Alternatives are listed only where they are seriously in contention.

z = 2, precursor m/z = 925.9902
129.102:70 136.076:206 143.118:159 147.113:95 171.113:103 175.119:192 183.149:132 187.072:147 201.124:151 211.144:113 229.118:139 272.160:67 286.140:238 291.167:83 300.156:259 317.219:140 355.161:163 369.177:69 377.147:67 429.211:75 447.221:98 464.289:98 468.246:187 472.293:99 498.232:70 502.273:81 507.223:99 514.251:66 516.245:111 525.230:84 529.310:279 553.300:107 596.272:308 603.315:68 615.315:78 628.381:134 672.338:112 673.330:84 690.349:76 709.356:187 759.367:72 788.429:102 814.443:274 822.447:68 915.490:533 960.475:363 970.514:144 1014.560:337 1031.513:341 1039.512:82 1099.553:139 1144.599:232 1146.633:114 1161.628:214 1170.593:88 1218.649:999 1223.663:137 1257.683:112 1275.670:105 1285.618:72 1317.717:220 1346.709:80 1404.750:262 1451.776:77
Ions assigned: 1218.649: y12, 915.490: y9, 1014.560: y10, 529.310: y5, 814.443: y8, 1404.750: y14, 300.156: b3, 286.140: int(GEV), 1144.599: y11-NH3, 1317.717: y13, 1161.628: y11, 175.119: y1, 143.118: int(GL-CO), 201.124: int(VT), 187.072: b2, 229.118: int(EV), 628.381: y6, 672.338: b7-H2O, 516.245: b5-H2O, 171.113: int(GL), 472.293: y4, 447.221: b4, 615.315: b6-H2O, 690.349: b7, 429.211: b4-H2O, 272.160: a3
Rank 1: EGLFSVGFVTGEVGPSLR
Probability: 99%
Error: +4.6 ppm | Intensity explained: 54% | Backbone bonds with an ion: 13 of 17

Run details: The sample: organism: Synechococcus; treatment: cyanophage infection. Protein cleavage by trypsin. Instrument = Q Exactive; fragmentation = HCD.